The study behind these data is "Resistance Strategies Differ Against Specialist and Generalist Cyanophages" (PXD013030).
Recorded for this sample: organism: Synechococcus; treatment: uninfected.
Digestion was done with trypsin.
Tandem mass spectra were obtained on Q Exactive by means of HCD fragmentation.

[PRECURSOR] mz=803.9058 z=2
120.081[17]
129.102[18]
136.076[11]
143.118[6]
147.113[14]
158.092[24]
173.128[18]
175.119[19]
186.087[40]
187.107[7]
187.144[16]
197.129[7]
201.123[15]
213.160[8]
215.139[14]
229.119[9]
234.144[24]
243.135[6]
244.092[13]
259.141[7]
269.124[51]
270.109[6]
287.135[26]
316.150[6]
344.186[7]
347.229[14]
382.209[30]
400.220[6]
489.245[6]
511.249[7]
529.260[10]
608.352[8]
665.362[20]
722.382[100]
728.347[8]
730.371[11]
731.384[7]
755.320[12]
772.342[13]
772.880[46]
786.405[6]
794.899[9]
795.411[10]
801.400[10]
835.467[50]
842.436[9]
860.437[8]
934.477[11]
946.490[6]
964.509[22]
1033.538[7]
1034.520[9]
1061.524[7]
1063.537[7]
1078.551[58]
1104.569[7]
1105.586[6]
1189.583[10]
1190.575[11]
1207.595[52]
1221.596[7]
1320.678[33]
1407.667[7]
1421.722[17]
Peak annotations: y1 +K at 147.113, y2 +S at 234.144, y3 +L at 347.229, y7 at 665.362, y8 +G at 722.382, y9 +I at 835.467, y10 +E at 964.509, y11 +N at 1078.551, y12 +E at 1207.595, y13 +L at 1320.678, y14 +T at 1421.722, b2 +NA at 186.087, b3 +T at 287.135, b4 +L at 400.220, b5 +E at 529.260, b7 +NE at 772.342, y1-H2O at 129.102, y10-H2O at 946.490, y11-NH3 at 1061.524, y12-H2O at 1189.583, y12-NH3 at 1190.575, b3-H2O at 269.124, b3-NH3 at 270.109, b4-H2O at 382.209, b5-H2O at 511.249, b7-NH3 at 755.320, a2 at 158.092, a3 at 259.141, prec-H2O²⁺ at 794.899, internal LS-CO at 173.128, internal TL-CO at 187.144, internal TL-H2O at 197.129, internal LS at 201.123, internal TL at 215.139, internal LE at 243.135, internal EN at 244.092, imm F at 120.081
Top hit: NATLENEIGGGGFLSK
Assignment confidence: firm, 99%
Next best: -
Modifications: none | Precursor mass error: -1.7 ppm | Precursor neutral mass: 1605.797 Da